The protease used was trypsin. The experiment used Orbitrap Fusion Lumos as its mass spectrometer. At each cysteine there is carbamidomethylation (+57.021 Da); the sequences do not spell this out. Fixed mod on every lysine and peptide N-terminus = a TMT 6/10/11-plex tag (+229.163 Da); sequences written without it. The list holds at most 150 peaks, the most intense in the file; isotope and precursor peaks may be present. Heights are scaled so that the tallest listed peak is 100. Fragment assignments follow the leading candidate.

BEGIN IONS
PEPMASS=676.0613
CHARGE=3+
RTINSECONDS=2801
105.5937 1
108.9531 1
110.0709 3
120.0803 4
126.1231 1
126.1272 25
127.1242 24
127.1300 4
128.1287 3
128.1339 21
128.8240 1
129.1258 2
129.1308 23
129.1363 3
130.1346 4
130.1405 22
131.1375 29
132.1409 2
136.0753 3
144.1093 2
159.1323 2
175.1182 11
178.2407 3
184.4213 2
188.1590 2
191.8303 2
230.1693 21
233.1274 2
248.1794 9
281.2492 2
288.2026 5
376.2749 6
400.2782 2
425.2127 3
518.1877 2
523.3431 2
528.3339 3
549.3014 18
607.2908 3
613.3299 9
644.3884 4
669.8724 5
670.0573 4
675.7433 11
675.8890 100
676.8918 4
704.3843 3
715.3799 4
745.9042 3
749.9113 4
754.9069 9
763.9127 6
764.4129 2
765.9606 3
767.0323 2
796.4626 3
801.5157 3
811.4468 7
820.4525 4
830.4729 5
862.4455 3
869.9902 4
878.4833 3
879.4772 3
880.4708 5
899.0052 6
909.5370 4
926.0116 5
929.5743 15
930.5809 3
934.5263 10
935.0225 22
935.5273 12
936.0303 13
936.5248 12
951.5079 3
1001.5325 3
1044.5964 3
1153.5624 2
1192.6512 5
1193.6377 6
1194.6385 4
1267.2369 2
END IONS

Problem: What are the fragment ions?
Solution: y1 = 175.1182, y2 = 288.2026, y7 = 801.5157, y9 = 929.5743, y10 = 1044.5964, y12²⁺ = 765.9606, y13²⁺ = 830.4729, b5²⁺ = 549.3014, b7²⁺ = 613.3299, b8²⁺ = 669.8724, b10²⁺ = 763.9127, b11²⁺ = 820.4525, b12²⁺ = 869.9902, b9-H2O²⁺ = 704.3843, b10-H2O²⁺ = 754.9069, b11-H2O²⁺ = 811.4468, precursor-H2O³⁺ = 670.0573, immonium H = 110.0709, intact tag = 230.1693, reporter ion = 126.1231, reporter ion = 126.1272, reporter ion = 127.1242, reporter ion = 127.1300, reporter ion = 128.1287, reporter ion = 128.1339, reporter ion = 129.1258, reporter ion = 129.1308, reporter ion = 129.1363, reporter ion = 130.1346, reporter ion = 130.1405, reporter ion = 131.1375, reporter ion+i = 132.1409, b10²⁺+i = 764.4129, y9+i = 930.5809

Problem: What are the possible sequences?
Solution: HEKEDGAISTIVLR - 99%

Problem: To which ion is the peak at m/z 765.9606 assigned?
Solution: Assignment for m/z 765.9606: y12²⁺, i.e. the last 12 residues (KEDGAISTIVLR), charge 2+.